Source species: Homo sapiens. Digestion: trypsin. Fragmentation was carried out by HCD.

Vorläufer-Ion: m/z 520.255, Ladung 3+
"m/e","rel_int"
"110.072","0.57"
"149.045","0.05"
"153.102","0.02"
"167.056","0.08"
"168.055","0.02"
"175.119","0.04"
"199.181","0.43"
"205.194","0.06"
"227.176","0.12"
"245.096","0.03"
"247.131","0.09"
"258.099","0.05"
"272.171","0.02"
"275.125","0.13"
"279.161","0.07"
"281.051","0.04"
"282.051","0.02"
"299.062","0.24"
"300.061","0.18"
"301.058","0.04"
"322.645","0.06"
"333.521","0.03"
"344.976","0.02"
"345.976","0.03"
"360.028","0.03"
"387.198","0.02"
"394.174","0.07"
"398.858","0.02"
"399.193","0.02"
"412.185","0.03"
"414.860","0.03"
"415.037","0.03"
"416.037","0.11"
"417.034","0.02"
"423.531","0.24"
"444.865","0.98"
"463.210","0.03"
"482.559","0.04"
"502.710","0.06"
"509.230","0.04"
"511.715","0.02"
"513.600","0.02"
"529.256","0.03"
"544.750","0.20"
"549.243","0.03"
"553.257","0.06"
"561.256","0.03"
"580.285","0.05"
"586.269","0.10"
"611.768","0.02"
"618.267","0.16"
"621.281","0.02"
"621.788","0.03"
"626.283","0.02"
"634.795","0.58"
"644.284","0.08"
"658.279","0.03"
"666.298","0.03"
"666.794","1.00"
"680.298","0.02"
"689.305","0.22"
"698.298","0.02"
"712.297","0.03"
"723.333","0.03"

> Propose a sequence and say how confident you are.
ILPM[Oxidation]AGRDPEC[Carbamidomethyl]QR
Assignment confidence: very strong, 99%

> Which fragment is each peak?
| m/z | ion |
|---|---|
| 175.119 | y1 |
| 199.181 | a2 |
| 227.176 | b2 |
| 444.865 | y11³⁺ |
| 463.210 | y3 |
| 482.559 | y12³⁺ |
| 509.230 | y8²⁺ |
| 529.256 | internal PM[Oxidation]AGR |
| 544.750 | y9²⁺ |
| 586.269 | y10-CH4SO²⁺ |
| 618.267 | y10²⁺ |
| 634.795 | y11-CH4SO²⁺ |
| 644.284 | internal PM[Oxidation]AGRD |
| 658.279 | y11-NH3²⁺ |
| 666.794 | y11²⁺ |
| 689.305 | y5 |
| 723.333 | y12²⁺ |